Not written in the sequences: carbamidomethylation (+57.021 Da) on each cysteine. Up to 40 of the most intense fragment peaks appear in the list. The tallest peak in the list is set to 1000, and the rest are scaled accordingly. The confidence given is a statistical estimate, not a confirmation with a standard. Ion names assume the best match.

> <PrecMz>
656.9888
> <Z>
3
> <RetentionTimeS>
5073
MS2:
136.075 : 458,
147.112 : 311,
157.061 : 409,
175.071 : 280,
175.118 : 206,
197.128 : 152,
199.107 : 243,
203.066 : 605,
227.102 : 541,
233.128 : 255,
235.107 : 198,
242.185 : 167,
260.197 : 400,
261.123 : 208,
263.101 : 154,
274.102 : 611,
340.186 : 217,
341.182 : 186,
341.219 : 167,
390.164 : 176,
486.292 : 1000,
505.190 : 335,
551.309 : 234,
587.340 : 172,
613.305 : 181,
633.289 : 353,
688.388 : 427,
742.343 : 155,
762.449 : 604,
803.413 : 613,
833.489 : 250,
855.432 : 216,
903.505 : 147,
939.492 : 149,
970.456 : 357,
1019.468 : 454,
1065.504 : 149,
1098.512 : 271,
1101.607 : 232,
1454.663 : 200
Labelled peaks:
y1: 147.112
y2: 260.197
y4: 486.292
y5: 587.340
y6: 688.388
y7: 803.413
y9: 1065.504
y12: 1454.663
b2: 203.066
b3: 274.102
b9: 1019.468
y2-18: 242.185
a2: 175.071
int TP: 199.107
int PE: 227.102
int PY-28: 233.128
int DF-28: 235.107
int PY: 261.123
int DF: 263.101
int PEI: 340.186
int PYE: 390.164
int PYED: 505.190
imm. Y: 136.075
Proposed peptides:
#1 SDAIKPYEDFDTTPEIK	99%
Mods: none; Formula: C88H133N19O32; Mass error: +4.1 ppm; Share of listed intensity explained: 66%; Organism: Mytilus edulis; Order not fixed by the main ion series: S1-D2, I4-K5, P6-E8, P14-E15

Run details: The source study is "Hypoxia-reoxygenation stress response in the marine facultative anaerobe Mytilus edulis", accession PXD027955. Organism(s): Mytilus edulis. Conditions of this sample: material: digestive gland mitochondria; extract: phosphoprotein enrichment; treatment: normoxic control. Protein cleavage by trypsin. Acquired on Q Exactive.